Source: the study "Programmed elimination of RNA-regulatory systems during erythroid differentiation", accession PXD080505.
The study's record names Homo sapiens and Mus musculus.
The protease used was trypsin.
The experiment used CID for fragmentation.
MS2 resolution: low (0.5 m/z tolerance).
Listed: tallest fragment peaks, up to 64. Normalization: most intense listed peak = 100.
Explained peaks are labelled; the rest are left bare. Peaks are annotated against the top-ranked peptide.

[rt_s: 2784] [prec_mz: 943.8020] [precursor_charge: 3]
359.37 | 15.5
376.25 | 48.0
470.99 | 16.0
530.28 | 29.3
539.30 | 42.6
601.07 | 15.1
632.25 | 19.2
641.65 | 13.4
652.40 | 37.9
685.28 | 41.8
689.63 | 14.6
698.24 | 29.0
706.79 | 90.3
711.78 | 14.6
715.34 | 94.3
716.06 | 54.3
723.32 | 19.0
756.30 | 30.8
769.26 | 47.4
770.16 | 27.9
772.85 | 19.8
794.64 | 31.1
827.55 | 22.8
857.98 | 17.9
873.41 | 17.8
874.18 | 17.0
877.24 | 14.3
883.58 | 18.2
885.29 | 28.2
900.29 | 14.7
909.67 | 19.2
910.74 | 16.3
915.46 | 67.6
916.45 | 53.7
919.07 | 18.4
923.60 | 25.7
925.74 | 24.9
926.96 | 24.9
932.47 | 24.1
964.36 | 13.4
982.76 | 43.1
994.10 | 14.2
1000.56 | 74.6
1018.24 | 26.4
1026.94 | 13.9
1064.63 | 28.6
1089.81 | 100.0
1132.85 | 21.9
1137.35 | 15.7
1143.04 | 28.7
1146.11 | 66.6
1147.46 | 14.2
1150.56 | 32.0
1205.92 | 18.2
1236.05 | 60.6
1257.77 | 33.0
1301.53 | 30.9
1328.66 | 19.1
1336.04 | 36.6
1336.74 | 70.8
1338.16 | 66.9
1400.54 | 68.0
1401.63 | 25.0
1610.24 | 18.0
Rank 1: unassigned
Measured neutral mass: 2828.384 Da